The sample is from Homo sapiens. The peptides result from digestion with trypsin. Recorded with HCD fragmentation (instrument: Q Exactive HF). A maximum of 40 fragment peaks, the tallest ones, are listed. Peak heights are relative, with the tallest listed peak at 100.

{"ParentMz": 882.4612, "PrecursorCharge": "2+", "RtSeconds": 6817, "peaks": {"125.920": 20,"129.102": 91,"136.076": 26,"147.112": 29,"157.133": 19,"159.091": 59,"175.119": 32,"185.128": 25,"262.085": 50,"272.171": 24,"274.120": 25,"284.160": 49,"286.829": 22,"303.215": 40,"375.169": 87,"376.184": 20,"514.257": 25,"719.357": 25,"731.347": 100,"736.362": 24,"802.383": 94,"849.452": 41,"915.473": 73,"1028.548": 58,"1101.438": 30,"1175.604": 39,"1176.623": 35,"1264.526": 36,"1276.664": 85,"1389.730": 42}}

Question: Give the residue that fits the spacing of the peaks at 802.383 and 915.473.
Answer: The gap amounts to 113.090; the matching residue is leucine or isoleucine (L/I) at residue mass 113.084.

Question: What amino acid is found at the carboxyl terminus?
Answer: Arginine (R).

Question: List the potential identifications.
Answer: TC[+57.0215]LITFLLAGIEC[+57.0215]PR (confidence 0.99)

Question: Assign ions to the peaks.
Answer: [(175.119, "y1 +R"), (272.171, "y2 +P"), (731.347, "y6"), (802.383, "y7 +A"), (915.473, "y8 +L"), (1028.548, "y9 +L"), (1175.604, "y10 +F"), (1276.664, "y11 +T"), (1389.730, "y12 +I"), (262.085, "b2 +TC[+57.0215]"), (375.169, "b3 +L"), (736.362, "b6 +ITF"), (849.452, "b7 +L"), (157.133, "internal LA-CO"), (185.128, "internal LA"), (274.120, "internal C[+57.0215]L")]

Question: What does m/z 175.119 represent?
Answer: Peak at m/z 175.119, assigned y1: the last residue (R), charge 1+.